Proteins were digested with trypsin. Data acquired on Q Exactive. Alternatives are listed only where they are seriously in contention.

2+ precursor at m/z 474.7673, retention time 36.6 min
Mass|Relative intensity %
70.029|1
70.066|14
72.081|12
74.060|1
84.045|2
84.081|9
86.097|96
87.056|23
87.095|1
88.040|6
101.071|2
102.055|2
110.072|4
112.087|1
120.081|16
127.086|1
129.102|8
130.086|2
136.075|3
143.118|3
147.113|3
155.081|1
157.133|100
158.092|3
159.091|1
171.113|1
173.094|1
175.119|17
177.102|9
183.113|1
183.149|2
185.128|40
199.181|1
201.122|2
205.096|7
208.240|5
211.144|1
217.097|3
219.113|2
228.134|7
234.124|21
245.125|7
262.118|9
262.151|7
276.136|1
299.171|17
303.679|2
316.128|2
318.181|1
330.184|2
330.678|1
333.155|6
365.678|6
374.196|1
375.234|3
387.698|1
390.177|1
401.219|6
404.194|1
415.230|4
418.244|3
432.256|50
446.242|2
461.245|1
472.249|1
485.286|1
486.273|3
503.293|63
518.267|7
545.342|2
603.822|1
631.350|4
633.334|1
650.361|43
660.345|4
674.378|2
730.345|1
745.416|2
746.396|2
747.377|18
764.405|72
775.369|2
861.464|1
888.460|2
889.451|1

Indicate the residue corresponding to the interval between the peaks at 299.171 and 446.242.
The peaks are 147.071 apart, matching phenylalanine (F) with residue mass 147.068.

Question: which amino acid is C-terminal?
The residue is arginine (R).

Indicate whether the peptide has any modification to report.
The answer is no.

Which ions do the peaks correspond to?
175.119 -> y1 | 262.151 -> y2 | 375.234 -> y3 | 432.256 -> y4 | 503.293 -> y5 | 650.361 -> y6 | 764.405 -> y7 | 185.128 -> b2 | 299.171 -> b3 | 446.242 -> b4 | 158.092 -> y1-NH3 | 245.125 -> y2-NH3 | 415.230 -> y4-NH3 | 485.286 -> y5-H2O | 633.334 -> y6-NH3 | 746.396 -> y7-H2O | 747.377 -> y7-NH3 | 374.196 -> y7-NH3++ | 157.133 -> a2 | 418.244 -> a4 | 143.118 -> internal-GL-CO | 171.113 -> internal-GL | 183.113 -> internal-LS-H2O | 201.122 -> internal-LS | 219.113 -> internal-FA | 228.134 -> internal-LN | 234.124 -> internal-NF-CO | 262.118 -> internal-NF | 276.136 -> internal-FAG | 333.155 -> internal-NFA | 390.177 -> internal-NFAG | 86.097 -> L/I immonium | 87.056 -> N immonium | 112.087 -> R-NH3 immonium | 120.081 -> F immonium

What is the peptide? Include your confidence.
ALNFAGLSR
P(correct): 99%
Another precursor seems to contribute: GFLLGGTAGR/2 at m/z 474.77, with 205.096 -> b2 | 318.181 -> b3 | 461.245 -> y5 | 518.267 -> y6 | 631.350 -> y7